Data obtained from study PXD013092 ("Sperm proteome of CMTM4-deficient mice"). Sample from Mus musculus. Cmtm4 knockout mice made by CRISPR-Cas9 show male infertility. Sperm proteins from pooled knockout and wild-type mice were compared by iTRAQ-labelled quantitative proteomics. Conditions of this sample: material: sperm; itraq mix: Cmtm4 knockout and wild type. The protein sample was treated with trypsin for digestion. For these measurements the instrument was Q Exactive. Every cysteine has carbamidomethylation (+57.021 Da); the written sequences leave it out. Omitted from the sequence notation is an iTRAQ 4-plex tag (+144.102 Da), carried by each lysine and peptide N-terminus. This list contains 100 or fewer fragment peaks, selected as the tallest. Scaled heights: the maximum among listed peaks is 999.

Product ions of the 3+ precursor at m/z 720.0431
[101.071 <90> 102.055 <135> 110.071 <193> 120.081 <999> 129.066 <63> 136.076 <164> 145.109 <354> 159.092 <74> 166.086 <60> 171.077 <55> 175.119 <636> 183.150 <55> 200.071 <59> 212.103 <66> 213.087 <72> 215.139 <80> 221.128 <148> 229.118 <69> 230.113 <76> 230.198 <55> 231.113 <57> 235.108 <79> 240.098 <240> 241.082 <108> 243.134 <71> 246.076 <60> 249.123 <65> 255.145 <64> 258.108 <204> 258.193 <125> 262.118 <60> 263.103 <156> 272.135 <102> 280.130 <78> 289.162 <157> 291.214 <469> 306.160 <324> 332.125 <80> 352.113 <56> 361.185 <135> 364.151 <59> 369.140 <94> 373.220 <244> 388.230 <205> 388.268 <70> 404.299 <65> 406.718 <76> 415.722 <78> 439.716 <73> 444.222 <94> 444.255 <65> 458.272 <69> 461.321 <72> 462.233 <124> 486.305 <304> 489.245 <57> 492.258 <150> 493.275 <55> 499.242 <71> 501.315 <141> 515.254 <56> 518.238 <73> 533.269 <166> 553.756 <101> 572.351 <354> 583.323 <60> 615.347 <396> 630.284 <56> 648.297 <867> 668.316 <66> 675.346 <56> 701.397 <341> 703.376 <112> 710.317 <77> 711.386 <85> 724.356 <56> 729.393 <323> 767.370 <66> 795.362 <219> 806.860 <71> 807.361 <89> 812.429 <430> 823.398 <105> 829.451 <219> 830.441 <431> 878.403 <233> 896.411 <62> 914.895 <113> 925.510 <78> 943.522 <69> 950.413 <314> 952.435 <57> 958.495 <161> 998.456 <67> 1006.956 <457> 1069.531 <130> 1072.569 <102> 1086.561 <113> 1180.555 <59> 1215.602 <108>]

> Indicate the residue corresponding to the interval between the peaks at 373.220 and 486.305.
Subtraction gives 113.085, which matches the residue mass of leucine or isoleucine (L/I) (113.084).

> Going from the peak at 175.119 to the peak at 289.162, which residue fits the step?
A gap of 114.043 fits asparagine (N), residue mass 114.043.

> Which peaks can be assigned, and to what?
175.119 [y1+], 289.162 [y2+], 388.230 [y3+], 501.315 [y4+], 572.351 [y5+], 701.397 [y6+], 829.451 [y7+], 958.495 [y8+], 1086.561 [y9+], 1215.602 [y10+], 258.193 [b1+], 373.220 [b2+], 486.305 [b3+], 615.347 [b4+], 729.393 [b5+], 830.441 [b6+], 943.522 [b7+], 1072.569 [b8+], 272.135 [y2-NH3+], 406.718 [y7-NH3++], 1069.531 [y9-NH3+], 711.386 [b5-H2O+], 812.429 [b6-H2O+], 925.510 [b7-H2O+], 230.198 [a1+], 101.071 [Q immonium], 102.055 [E immonium], 145.109 [tag ion]

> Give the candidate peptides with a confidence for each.
IDLENTLEQEQEALVNR
Match confidence: 99%

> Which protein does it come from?
Coiled-coil domain-containing protein 6 (Ccdc6, D3YZP9), residues 193 to 209.

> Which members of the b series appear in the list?
b1, b2, b3, b4, b5, b6, b7 and b8.